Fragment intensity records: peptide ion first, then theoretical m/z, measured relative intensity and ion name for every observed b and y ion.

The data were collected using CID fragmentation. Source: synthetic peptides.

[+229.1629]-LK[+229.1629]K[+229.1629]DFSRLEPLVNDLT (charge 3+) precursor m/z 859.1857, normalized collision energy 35
```
586.902 (7) <b4^2>,
700.512 (1) <b2>,
771.425 (2) <y7>,
782.003 (100) <b7^2>,
838.545 (6) <b8^2>,
903.066 (11) <b9^2>,
1008.135 (5) <b11^2>,
1057.770 (7) <b3>,
1114.690 (3) <b13^2>,
1172.204 (7) <b14^2>,
1172.797 (8) <b4>,
1403.753 (2) <y12>
```

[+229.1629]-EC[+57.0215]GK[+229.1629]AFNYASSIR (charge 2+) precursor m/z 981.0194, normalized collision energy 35
```
359.213 (11) <b1>,
375.235 (2) <y3>,
462.267 (7) <y4>,
519.243 (7) <b2>,
533.304 (7) <y5>,
576.265 (8) <b3>,
633.339 (19) <b7^2>,
693.391 (5) <y10^2>,
696.367 (14) <y6>,
714.871 (30) <b8^2>,
721.901 (10) <y11^2>,
750.389 (31) <b9^2>,
793.906 (37) <b10^2>,
801.917 (100) <y12^2>,
810.410 (22) <y7>,
837.422 (34) <b11^2>,
893.964 (27) <b12^2>,
933.523 (37) <b4>,
957.479 (32) <y8>,
1004.560 (16) <b5>,
1028.516 (30) <y9>,
1151.628 (13) <b6>,
1265.671 (16) <b7>,
1385.774 (5) <y10>,
1428.735 (12) <b8>,
1442.795 (14) <y11>,
1499.772 (11) <b9>,
1586.804 (6) <b10>,
1602.826 (15) <y12>,
1673.836 (6) <b11>,
1786.920 (24) <b12>
```

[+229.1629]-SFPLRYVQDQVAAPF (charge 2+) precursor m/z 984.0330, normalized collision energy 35
```
668.367 (17) <b9^2>,
732.396 (13) <b10^2>,
781.930 (21) <b11^2>,
817.449 (56) <b12^2>,
852.967 (100) <b13^2>,
901.494 (3) <b14^2>,
1092.640 (2) <b7>,
1220.699 (2) <b8>,
1335.726 (5) <b9>,
1463.784 (1) <b10>,
1503.795 (1) <y13>,
1562.853 (1) <b11>,
1633.890 (3) <b12>,
1704.927 (8) <b13>
```

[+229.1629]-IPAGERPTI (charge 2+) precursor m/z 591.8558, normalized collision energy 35
```
330.202 (3) <y3>,
343.254 (50) <b1>,
420.732 (2) <y8^2>,
427.258 (28) <b6^2>,
486.303 (5) <y4>,
511.344 (4) <b3>,
526.309 (4) <b8^2>,
568.366 (2) <b4>,
672.367 (1) <y6>,
697.408 (7) <b5>,
743.405 (1) <y7>,
840.457 (100) <y8>,
853.509 (2) <b6>
```

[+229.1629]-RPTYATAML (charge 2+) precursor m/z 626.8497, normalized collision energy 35
```
263.142 (5) <y2>,
374.221 (1) <b4^2>,
386.271 (5) <b1>,
409.740 (4) <b5^2>,
460.264 (15) <b6^2>,
495.782 (65) <b7^2>,
561.302 (100) <b8^2>,
584.372 (2) <b3>,
747.435 (2) <b4>,
818.472 (6) <b5>,
867.428 (2) <y8>,
919.520 (7) <b6>,
990.557 (27) <b7>,
1121.598 (4) <b8>
```

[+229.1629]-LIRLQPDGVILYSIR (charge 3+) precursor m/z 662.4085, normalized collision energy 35
```
306.723 (3) <b3^2>,
343.254 (2) <b1>,
375.235 (3) <y3>,
427.295 (6) <b5^2>,
456.338 (3) <b2>,
533.335 (100) <b7^2>,
538.298 (8) <y4>,
561.845 (5) <b8^2>,
566.822 (3) <y10^2>,
611.379 (16) <b9^2>,
612.439 (5) <b3>,
630.851 (2) <y11^2>,
651.382 (11) <y5>,
667.922 (16) <b10^2>,
724.464 (26) <b11^2>,
725.523 (3) <b4>,
764.466 (10) <y6>,
765.444 (4) <y13^2>,
805.995 (25) <b12^2>,
821.986 (5) <y14^2>,
849.511 (12) <b13^2>,
853.582 (2) <b5>,
863.535 (2) <y7>,
906.053 (4) <b14^2>,
920.556 (40) <y8>,
1035.583 (1) <y9>,
1132.636 (7) <y10>,
1221.752 (1) <b9>
```

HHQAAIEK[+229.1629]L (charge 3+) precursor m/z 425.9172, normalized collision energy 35
```
237.614 (15) <b4^2>,
273.133 (50) <b5^2>,
309.705 (10) <y3^2>,
329.675 (50) <b6^2>,
366.247 (35) <y4^2>,
394.196 (100) <b7^2>,
401.765 (5) <y5^2>,
403.184 (5) <b3>,
474.221 (10) <b4>,
489.360 (75) <y2>,
545.258 (65) <b5>,
572.825 (50) <b8^2>,
618.402 (65) <y3>,
658.342 (15) <b6>,
731.486 (10) <y4>
```

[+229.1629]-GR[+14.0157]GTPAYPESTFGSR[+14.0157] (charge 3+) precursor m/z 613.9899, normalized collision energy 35
```
189.135 (5) <y1>,
229.158 (3) <b2^2>,
257.669 (2) <b3^2>,
287.192 (1) <b1>,
308.192 (5) <b4^2>,
333.188 (9) <y3>,
334.672 (7) <y6^2>,
356.719 (4) <b5^2>,
392.237 (42) <b6^2>,
399.193 (4) <y7^2>,
447.719 (57) <y8^2>,
457.308 (2) <b2>,
473.769 (100) <b7^2>,
480.257 (15) <y4>,
514.330 (5) <b3>,
522.295 (14) <b8^2>,
529.251 (34) <y9^2>,
581.304 (17) <y5>,
586.817 (24) <b9^2>,
630.333 (7) <b10^2>,
663.820 (4) <y12^2>,
668.336 (54) <y6>,
680.857 (14) <b11^2>,
692.331 (2) <y13^2>,
712.430 (4) <b5>,
754.391 (10) <b12^2>,
783.467 (44) <b6>,
797.379 (21) <y7>,
826.418 (30) <b14^2>,
894.432 (80) <y8>,
946.531 (41) <b7>,
1057.495 (4) <y9>,
1128.532 (1) <y10>,
1225.585 (2) <y11>
```